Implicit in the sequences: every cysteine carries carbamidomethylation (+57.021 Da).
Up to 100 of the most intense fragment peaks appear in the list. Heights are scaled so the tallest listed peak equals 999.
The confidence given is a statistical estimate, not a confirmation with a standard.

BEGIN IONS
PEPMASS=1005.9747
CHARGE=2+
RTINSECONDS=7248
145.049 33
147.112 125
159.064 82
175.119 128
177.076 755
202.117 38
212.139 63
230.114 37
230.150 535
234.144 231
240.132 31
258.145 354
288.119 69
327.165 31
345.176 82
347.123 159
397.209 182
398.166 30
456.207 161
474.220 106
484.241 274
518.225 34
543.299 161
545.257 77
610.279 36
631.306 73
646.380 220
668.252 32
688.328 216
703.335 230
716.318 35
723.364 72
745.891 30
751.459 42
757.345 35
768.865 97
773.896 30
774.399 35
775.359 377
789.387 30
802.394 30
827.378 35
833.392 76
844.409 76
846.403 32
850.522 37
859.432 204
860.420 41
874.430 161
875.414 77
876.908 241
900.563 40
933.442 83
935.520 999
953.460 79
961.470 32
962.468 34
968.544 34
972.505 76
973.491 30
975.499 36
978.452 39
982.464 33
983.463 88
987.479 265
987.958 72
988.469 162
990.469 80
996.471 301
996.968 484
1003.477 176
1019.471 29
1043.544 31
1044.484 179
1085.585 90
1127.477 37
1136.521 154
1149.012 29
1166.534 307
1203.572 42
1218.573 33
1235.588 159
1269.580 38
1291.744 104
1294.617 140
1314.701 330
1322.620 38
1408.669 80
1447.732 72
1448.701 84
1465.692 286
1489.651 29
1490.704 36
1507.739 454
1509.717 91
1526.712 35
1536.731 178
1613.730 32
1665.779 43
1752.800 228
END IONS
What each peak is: no ion series assigned
Possible peptides: unidentified

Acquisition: Experimental condition: organism: Synechococcus; treatment: cyanophage infection. Cleaved with trypsin. Fragmentation: HCD; instrument: Q Exactive.